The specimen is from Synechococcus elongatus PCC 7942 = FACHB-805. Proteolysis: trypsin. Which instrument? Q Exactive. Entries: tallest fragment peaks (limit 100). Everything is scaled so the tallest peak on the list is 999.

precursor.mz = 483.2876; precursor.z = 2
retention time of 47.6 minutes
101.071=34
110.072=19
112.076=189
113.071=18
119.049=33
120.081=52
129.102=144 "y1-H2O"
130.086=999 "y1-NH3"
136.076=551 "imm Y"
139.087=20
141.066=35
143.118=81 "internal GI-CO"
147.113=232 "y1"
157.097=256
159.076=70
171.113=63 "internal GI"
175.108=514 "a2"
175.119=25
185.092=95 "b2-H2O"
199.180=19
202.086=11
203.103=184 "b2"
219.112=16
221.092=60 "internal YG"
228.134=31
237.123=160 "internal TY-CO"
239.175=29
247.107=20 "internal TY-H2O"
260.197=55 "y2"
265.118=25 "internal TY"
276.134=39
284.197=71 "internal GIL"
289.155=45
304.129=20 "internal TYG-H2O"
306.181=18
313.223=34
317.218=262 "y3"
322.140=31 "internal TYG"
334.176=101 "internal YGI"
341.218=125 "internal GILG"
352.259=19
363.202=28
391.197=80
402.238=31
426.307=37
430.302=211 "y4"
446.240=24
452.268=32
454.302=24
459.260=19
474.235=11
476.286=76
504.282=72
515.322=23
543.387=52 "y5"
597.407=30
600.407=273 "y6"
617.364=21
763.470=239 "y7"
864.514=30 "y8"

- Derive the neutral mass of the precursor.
  964.561 Da, which is the difference m/z − 1.00728 multiplied by 2.

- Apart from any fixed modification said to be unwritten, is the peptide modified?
  No, there is none to report.

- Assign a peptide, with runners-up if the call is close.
  1) TTYGILGIK | 99%